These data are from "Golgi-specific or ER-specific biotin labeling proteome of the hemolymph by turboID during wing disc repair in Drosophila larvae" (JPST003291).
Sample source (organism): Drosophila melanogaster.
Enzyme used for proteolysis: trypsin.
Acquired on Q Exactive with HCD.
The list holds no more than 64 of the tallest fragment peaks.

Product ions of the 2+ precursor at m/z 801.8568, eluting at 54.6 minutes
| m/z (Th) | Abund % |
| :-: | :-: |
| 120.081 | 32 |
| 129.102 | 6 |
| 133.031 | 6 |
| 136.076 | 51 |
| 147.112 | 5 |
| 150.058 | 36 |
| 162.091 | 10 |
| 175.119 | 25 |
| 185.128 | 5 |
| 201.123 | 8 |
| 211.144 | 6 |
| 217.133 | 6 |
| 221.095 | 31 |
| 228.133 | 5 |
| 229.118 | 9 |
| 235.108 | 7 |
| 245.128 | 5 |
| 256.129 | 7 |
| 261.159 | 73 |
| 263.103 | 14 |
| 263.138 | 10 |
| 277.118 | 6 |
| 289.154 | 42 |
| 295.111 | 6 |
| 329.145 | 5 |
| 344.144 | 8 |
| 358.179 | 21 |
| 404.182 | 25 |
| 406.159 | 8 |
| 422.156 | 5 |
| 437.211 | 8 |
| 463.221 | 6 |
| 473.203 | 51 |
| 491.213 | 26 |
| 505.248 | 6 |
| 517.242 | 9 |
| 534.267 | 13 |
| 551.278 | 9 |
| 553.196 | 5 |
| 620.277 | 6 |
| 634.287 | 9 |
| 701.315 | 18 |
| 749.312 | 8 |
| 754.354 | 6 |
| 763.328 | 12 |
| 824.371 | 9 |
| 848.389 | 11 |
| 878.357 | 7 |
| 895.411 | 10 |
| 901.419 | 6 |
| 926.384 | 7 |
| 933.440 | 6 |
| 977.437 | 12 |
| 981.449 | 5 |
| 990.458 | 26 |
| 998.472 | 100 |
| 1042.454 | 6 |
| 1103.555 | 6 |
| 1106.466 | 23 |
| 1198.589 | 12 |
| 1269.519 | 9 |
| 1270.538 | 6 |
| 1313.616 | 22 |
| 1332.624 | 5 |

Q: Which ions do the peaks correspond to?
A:
150.058: y1
221.095: y2
229.118: b2
344.144: b3
701.315: b6
848.389: b7
977.437: b8
1106.466: b9
1269.519: b10
201.123: a2
358.179: internal PLM[Oxidation]
406.159: internal FEE
422.156: internal EEY
473.203: internal DPLM[Oxidation]
505.248: internal PLM[Oxidation]F
553.196: internal M[Oxidation]FEE
634.287: internal PLM[Oxidation]FE
763.328: internal PLM[Oxidation]FEE
120.081: immonium F
136.076: immonium Y

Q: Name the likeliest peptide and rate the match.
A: VEDPLM[Oxidation]FEEYIAM
Confidence: confident
Could also be: n/a

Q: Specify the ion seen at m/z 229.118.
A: m/z 229.118, ion b2, the first 2 residues (VE), charge 1+.

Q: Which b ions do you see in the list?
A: b2, b3, b6, b7, b8, b9 and b10.